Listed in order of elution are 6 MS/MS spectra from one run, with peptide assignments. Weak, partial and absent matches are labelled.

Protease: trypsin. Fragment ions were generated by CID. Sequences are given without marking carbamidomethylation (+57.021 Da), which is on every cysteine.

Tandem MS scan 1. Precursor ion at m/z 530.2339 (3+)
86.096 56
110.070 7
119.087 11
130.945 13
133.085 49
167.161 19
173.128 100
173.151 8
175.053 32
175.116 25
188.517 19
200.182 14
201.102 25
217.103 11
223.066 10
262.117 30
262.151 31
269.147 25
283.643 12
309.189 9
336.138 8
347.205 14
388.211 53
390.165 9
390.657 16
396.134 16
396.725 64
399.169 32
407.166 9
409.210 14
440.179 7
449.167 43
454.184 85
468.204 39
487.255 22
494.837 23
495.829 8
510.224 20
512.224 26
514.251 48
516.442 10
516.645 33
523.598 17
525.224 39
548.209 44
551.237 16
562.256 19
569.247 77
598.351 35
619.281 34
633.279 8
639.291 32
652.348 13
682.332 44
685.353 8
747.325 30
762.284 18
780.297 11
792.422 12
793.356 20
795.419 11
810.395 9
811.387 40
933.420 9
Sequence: (+43.01)-MHHIGCQLCFSR
Est. probability: 90%
Ions assigned: {"175.116": "y1", "262.151": "y2", "569.247": "y4", "682.332": "y5", "810.395": "y6", "639.291": "y10(2+)", "175.053": "b1", "449.167": "b3", "562.256": "b4", "619.281": "b5", "390.165": "b6(2+)", "454.184": "b7(2+)", "551.237": "y4-18", "793.356": "y6-17", "86.096": "L/I immonium", "110.070": "H immonium"}

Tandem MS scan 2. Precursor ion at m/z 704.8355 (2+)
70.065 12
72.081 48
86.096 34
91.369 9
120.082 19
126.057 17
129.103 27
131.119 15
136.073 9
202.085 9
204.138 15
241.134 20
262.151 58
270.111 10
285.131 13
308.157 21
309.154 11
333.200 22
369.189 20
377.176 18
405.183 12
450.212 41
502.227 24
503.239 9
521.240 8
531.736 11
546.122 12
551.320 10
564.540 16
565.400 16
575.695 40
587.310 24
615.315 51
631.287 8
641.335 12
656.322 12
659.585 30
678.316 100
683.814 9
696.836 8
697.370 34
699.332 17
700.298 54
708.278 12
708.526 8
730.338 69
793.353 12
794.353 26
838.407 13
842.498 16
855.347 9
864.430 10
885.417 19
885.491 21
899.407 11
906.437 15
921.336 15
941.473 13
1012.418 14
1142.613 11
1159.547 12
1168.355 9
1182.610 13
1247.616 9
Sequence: unidentified

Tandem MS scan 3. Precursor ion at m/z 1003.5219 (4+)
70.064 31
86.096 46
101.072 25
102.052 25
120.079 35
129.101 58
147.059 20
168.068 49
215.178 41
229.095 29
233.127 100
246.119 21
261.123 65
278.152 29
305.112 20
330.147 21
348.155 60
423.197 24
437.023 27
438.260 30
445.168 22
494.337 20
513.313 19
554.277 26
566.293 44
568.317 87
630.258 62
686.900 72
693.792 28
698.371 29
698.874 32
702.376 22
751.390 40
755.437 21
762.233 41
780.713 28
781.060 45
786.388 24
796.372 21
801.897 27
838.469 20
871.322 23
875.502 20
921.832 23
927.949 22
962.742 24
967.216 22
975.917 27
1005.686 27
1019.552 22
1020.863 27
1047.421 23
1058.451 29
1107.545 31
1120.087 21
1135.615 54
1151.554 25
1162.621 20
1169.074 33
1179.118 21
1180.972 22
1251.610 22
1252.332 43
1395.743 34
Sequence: YPSYGLNYYQQKPVALINNQFLPYPYYAKPAAVR via the M+1 peak
Est. probability: 30%
Other contenders: YPSYGLNYYQQKPVALINN(+0.98)QFLPYPYYAKPAAVR [10%]; YPSYGLNYYQQKPVALIN(+0.98)NQFLPYPYYAKPAAVR [10%]; something else [50%]
Ions assigned, assuming the first: {"513.313": "y5", "875.502": "y8", "438.260": "y8(2+)", "1135.615": "y10", "568.317": "y10(2+)", "1395.743": "y12", "698.371": "y12(2+)", "261.123": "b2", "348.155": "b3", "801.897": "b13(2+)", "1251.610": "b21(2+)", "330.147": "b3-18", "1169.074": "b20-18(2+)", "233.127": "a2", "70.064": "P immonium", "86.096": "L/I immonium", "101.072": "Q immonium", "120.079": "F immonium", "698.874": "y12(2+) M+1"}

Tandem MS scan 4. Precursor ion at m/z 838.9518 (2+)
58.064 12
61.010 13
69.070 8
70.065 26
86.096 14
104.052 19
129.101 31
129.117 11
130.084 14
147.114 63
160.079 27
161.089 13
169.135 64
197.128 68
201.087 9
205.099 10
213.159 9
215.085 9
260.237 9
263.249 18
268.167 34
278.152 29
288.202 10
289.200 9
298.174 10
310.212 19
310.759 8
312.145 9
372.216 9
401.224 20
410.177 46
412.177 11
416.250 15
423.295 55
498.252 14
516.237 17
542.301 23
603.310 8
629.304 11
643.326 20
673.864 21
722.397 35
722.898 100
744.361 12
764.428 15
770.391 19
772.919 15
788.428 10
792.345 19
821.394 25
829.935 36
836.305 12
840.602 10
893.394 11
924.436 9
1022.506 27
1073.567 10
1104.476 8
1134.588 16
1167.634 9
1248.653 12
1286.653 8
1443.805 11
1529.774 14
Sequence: unidentified

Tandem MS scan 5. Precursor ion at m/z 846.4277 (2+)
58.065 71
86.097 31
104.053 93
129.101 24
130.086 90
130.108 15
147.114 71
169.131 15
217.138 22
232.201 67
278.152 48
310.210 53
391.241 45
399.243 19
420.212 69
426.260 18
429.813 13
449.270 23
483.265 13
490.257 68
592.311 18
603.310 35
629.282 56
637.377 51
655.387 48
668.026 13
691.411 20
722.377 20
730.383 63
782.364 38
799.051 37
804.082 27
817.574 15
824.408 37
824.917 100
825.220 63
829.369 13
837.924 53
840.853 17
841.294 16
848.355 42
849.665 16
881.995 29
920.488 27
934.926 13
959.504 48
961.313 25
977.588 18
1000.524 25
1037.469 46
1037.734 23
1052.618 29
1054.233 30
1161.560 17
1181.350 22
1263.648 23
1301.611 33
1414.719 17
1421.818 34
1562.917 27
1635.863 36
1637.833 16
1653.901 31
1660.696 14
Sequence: MTPVLLPEAVPDIMK and a calcium ion in place of two protons (+37.947 Da), position not fixed by the fragments
Est. probability: 90%
Ions assigned: {"147.114": "y1", "278.152": "y2", "391.241": "y3", "603.310": "y5", "1037.469": "y9", "1263.648": "y11", "730.383": "y13(2+)", "655.387": "b6", "1301.611": "b12", "1414.719": "b13", "130.086": "y1-17", "637.377": "b6-18", "837.924": "precursor-17(2+)", "86.097": "L/I immonium", "104.053": "M immonium"}

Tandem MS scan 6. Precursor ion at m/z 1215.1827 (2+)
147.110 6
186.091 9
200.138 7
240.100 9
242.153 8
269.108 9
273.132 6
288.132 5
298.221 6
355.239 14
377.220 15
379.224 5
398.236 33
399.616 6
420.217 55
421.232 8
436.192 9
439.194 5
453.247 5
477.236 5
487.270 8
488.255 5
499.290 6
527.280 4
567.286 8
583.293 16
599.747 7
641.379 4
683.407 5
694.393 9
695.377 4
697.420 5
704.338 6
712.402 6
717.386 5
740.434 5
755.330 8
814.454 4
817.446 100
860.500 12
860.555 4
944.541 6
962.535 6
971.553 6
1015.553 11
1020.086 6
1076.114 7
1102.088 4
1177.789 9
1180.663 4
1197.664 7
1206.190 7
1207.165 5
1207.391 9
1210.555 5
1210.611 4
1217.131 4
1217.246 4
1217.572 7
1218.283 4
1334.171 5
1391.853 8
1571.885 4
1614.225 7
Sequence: ILGQEVAFININKELLQ(+0.98)QVMK
Est. probability: 25%
Other contenders: ILGQEVAFININKELLQQ(+0.98)VMK [15%]; something else [60%]
Ions assigned, assuming the first: {"147.110": "y1", "377.220": "y3", "860.500": "y7", "1571.885": "y13", "1102.088": "y19(2+)", "971.553": "b9", "487.270": "y4-18", "488.255": "y4-17", "1180.663": "b11-18", "712.402": "b13-17(2+)", "1206.190": "precursor-18(2+)"}